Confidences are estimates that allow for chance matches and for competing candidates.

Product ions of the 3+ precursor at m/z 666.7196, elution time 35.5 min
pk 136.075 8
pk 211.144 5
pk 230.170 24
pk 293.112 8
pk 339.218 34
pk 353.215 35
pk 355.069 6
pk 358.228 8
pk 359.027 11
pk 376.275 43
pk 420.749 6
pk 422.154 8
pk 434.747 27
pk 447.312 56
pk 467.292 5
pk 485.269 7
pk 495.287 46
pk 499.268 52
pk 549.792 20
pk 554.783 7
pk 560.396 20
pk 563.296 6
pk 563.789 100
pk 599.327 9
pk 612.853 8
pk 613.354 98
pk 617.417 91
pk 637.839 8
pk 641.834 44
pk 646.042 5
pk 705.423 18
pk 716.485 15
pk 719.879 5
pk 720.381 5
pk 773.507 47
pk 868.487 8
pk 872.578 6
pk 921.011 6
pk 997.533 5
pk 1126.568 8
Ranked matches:
  [TMT6plex]-QHPLYEEVGVGLAK[TMT6plex]	high, 99%
Mass error: +0.9 ppm
Matched intensity: 76%
Bonds covered: 12 of 13
Measured neutral mass: 1997.137 Da
Explained peaks:
136.075 Y immonium
211.144 int. PL
230.170 intact tag
293.112 int. YE
353.215 b4++
358.228 b1
376.275 y1
422.154 int. YEE
434.747 b5++
447.312 y2
467.292 a2
495.287 b2
499.268 b6++
554.783 b7-H2O++
560.396 y3
563.789 b7++
617.417 y4
641.834 b9++
705.423 b4
716.485 y5
719.879 b11++
720.381 b11++ isotope
773.507 y6
868.487 b5
872.578 y7
997.533 b6
1126.568 b7

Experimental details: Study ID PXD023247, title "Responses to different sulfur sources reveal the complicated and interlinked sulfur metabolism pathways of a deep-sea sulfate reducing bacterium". Derived from Oceanidesulfovibrio marinus. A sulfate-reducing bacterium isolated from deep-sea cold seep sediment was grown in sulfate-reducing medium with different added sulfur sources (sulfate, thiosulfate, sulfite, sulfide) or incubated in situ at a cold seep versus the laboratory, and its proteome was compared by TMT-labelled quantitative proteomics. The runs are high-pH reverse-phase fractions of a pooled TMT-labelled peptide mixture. For digestion, trypsin was used. The peptide ions were fragmented by HCD; the mass spectrometer was Q Exactive Plus.